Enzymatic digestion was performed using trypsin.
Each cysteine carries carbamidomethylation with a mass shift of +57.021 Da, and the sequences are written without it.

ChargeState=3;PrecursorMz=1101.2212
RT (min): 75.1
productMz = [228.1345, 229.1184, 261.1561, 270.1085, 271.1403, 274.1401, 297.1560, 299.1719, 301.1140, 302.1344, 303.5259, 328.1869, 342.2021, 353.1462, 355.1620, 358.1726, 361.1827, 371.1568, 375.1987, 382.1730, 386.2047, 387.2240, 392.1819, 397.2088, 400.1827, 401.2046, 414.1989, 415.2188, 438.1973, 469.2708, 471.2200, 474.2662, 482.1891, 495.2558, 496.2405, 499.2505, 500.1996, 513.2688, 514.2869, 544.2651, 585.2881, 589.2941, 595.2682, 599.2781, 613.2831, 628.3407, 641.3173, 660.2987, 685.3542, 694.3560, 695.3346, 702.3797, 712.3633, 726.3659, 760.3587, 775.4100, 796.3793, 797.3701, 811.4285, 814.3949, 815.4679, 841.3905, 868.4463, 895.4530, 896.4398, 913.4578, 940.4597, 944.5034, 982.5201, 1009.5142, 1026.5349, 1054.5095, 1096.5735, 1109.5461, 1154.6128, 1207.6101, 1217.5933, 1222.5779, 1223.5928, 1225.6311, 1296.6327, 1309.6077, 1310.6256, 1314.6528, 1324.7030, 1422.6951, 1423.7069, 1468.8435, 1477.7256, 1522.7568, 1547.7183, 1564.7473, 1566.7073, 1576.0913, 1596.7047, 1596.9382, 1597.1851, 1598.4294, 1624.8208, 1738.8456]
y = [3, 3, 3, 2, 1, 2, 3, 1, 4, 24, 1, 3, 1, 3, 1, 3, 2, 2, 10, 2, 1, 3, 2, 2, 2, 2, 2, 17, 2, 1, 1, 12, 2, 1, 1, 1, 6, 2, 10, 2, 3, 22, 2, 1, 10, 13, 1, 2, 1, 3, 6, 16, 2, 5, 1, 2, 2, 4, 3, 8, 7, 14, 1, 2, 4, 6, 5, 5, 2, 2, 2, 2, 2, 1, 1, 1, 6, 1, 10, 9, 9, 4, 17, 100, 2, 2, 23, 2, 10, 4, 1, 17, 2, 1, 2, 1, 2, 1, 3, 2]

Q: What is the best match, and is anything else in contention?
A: SDVLVENGVIQAVGENLSYPDGTEIIDVNNK - 0.99

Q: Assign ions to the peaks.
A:
261.16,y2
375.20,y3
474.27,y4
589.29,y5
702.38,y6
815.47,y7
944.50,y8
1217.59,y11
1314.65,y12
1477.73,y13
1564.75,y14
896.44,y16(2+)
302.13,b3
415.22,b4
514.29,b5
814.39,b8
913.46,b9
1026.53,b10
1154.61,b11
1225.63,b12
1324.70,b13
1624.82,b16
358.17,y3-NH3
685.35,y6-NH3
1296.63,y12-H2O
1547.72,y14-NH3
397.21,b4-H2O
796.38,b8-H2O
797.37,b8-NH3
895.45,b9-H2O
1009.51,b10-NH3
274.14,a3
387.22,a4
228.13,int(NL)
270.11,int(PDG)
271.14,int(NGV)
299.17,int(QAV)
301.11,int(ENG)
328.19,int(DVL)
342.20,int(LVE)
371.16,int(PDGT)
400.18,int(VENG)
401.20,int(GTEI)
414.20,int(GENL)
500.20,int(PDGTE)
613.28,int(PDGTEI)
Apparently also in the isolation window: DLYANTVLSGGTTMFPGIADR (2+, m/z 1100.04): b2 229.12, y3 361.18, b3 392.18, y6 628.34, y7 775.41, y14 1422.70